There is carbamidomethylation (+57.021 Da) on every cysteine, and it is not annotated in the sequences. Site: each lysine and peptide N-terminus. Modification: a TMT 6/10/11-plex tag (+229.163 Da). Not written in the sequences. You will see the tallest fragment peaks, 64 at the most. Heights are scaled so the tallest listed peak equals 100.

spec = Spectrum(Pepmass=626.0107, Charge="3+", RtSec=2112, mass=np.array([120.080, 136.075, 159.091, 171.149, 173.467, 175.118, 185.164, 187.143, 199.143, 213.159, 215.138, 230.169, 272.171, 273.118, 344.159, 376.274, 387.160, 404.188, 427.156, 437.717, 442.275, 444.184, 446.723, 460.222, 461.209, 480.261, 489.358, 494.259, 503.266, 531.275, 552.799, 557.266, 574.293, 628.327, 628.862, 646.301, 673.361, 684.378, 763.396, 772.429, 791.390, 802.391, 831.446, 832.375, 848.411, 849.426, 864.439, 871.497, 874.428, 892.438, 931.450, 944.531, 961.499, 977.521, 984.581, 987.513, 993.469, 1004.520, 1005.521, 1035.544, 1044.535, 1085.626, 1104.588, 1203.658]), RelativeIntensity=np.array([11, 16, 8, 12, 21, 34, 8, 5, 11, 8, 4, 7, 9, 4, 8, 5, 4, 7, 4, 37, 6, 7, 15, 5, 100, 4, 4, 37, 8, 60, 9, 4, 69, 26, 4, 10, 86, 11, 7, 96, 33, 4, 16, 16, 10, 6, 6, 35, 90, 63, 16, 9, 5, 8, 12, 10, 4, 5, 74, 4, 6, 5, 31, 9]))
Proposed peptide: WDPYTLVVVLGNDR (99%)
Molecular formula: C84[13C]4H135N20[15N]O24; Calculated mass: 1875.0093 Da; Intensity explained: 76%; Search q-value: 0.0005; Taxon: Chaetomium thermophilum; Neutral mass: 1875.010 Da; Residues whose order the peaks leave open: W1-D2, N12-D13
Fragment annotation: 175.12: y1; 404.19: y3; 461.21: y4; 574.29: y5; 673.36: y6; 772.43: y7; 871.50: y8; 984.58: y9; 1085.63: y10; 531.28: b2; 628.33: b3; 791.39: b4; 892.44: b5; 1005.52: b6; 1104.59: b7; 1203.66: b8; 273.12: y2-NH3; 387.16: y3-NH3; 444.18: y4-NH3; 557.27: y5-NH3; 874.43: b5-H2O; 987.51: b6-H2O; 763.40: a4; 864.44: a5; 977.52: a6; 171.15: VV-CO internal; 185.16: LV-CO internal; 187.14: TL-CO internal; 199.14: VV internal; 213.16: LV internal; 215.14: TL internal; 136.08: Imm-Y; 159.09: Imm-W; 230.17: cleaved tag
Probable co-eluting peptide: DDWWVIFNQAVPR (3+), giving 272.17: y2; 442.28: y4; 460.22: b2; 646.30: b3; 684.38: y6; 831.45: y7; 832.38: b4; 931.45: b5; 944.53: y8; 1044.54: b6

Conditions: Sample organism: Thermochaetoides thermophila. Experimental condition: strain: CGMCC 3.17990; material: mycelium; medium: CCM medium; time: 3 days growth; temperature: 30, 50 and 55 °C mixed in one TMT set; fraction: 16. The sample was digested using trypsin. Data were collected with HCD fragmentation on Q Exactive Plus.